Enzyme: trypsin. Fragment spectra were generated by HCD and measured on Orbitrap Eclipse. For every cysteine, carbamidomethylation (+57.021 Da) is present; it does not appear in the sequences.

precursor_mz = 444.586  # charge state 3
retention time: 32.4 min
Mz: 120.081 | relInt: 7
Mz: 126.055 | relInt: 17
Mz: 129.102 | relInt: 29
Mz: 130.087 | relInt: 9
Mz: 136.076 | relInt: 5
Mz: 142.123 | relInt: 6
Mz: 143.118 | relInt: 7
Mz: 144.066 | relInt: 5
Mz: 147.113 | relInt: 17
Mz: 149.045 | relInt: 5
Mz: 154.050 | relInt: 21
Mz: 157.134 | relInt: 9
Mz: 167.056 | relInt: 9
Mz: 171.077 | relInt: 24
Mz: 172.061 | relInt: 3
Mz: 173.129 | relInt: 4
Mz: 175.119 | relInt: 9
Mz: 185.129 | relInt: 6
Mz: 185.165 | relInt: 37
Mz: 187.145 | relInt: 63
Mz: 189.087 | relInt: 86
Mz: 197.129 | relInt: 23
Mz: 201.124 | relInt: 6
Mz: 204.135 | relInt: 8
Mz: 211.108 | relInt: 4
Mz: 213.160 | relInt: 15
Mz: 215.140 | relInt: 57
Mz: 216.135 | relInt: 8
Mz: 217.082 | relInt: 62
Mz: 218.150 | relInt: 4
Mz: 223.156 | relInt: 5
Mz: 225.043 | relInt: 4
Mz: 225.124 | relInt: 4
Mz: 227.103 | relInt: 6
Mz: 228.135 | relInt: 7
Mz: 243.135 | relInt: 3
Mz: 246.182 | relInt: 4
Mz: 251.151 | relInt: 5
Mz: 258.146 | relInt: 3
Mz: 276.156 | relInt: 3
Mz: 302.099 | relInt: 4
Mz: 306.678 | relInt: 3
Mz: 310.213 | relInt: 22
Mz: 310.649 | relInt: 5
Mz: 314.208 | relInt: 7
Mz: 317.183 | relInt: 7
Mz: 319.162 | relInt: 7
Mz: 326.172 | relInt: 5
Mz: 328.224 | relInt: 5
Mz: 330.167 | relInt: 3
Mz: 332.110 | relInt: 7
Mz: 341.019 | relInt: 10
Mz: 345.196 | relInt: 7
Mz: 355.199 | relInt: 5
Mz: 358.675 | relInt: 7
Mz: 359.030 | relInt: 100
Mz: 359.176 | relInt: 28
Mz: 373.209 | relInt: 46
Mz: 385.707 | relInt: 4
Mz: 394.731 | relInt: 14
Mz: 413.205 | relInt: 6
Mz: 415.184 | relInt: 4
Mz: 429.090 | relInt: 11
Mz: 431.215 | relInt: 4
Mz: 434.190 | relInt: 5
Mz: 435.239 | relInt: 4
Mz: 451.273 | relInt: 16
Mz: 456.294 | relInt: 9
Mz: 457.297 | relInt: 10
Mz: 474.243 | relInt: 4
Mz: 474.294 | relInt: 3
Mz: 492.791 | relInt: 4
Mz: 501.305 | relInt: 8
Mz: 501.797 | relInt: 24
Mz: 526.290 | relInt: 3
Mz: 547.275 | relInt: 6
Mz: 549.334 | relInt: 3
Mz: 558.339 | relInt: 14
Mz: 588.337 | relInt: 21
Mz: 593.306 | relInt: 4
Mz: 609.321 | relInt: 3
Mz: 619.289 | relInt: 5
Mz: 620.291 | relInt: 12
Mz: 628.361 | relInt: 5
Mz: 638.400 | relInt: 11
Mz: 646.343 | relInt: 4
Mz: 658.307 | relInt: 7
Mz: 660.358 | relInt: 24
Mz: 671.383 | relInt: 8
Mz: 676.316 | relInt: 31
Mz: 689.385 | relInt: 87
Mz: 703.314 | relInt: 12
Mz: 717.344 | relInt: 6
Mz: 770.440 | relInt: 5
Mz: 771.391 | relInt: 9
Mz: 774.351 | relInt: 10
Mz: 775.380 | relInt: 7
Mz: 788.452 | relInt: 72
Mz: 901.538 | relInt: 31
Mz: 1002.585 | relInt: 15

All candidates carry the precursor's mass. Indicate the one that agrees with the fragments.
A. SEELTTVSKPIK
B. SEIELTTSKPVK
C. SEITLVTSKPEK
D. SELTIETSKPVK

Answer C: SEITLVTSKPEK.

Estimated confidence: very strong
Peak annotations:
ion	m/z
y1	147.113
y2	276.156
y3	373.209
y4	501.305
y5	588.337
y6	689.385
y6++	345.196
y7	788.452
y7++	394.731
y8	901.538
y8++	451.273
y9	1002.585
y9++	501.797
y10++	558.339
b2	217.082
b3	330.167
b4	431.215
y1-H2O	129.102
y1-NH3	130.087
y2-H2O	258.146
y3-H2O	355.199
y7-H2O	770.440
y9-H2O++	492.791
y10-H2O++	549.334
b4-H2O	413.205
b5-H2O	526.290
a2	189.087
int VT-CO	173.129
int LV-CO	185.165
int IT-CO	187.145
int IT-H2O	197.129
int VT	201.124
int LV	213.160
int IT	215.140
int SK	216.135
int EI-H2O	225.124
int PE	227.103
int EI	243.135
int ITL-H2O	310.213
int TLV	314.208
int TSK	317.183
int ITL	328.224